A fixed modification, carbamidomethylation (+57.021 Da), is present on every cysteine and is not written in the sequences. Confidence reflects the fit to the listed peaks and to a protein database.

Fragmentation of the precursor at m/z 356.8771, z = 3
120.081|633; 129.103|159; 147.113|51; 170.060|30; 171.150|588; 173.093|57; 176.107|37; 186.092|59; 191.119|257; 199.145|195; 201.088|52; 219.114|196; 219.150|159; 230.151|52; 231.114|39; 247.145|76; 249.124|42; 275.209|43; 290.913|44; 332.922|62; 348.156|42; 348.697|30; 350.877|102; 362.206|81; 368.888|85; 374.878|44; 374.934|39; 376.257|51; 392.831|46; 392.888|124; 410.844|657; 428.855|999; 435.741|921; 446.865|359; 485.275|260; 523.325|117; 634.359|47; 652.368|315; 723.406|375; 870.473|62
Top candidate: VVFAEFTKK, 99%
Modified residues: none; Bonds covered: 8 of 8; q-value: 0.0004; Protein match: High mobility group protein B1 (MGAL_10B077304, A0A8B6H1K1); Taxon: Mytilus galloprovincialis; Order not fixed by the main ion series: none
Fragment annotation:
120.081 imm. F
129.103 y_1-H2O
147.113 y_1
171.150 a_2
173.093 internal AE-CO
191.119 internal FA-CO
199.145 b_2
201.088 internal AE
219.114 internal FA
219.150 internal VF-CO
230.151 internal TK
231.114 internal FT-H2O
247.145 internal VF
249.124 internal FT
275.209 y_2
348.156 internal FAE
362.206 y_6++
376.257 y_3
435.741 y_7++
485.275 y_8++
523.325 y_4
634.359 y_5-H2O
652.368 y_5
723.406 y_6
870.473 y_7

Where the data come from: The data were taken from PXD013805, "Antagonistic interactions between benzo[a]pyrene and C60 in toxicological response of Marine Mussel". Sample source (organism): Mytilus galloprovincialis. Marine mussels were exposed for 3 days to benzo[a]pyrene, fullerene (nC60) or mixtures of benzo[a]pyrene with 1 mg/L nC60, against a DMSO vehicle control, to study the interaction of the two contaminants. Label-free shotgun proteomics of digestive gland tissue (3 pooled mussels per replicate) was used alongside DNA damage biomarkers and chemical uptake measurements. Experimental condition: material: digestive gland. The digestion used trypsin. The instrument used was LTQ Orbitrap Velos.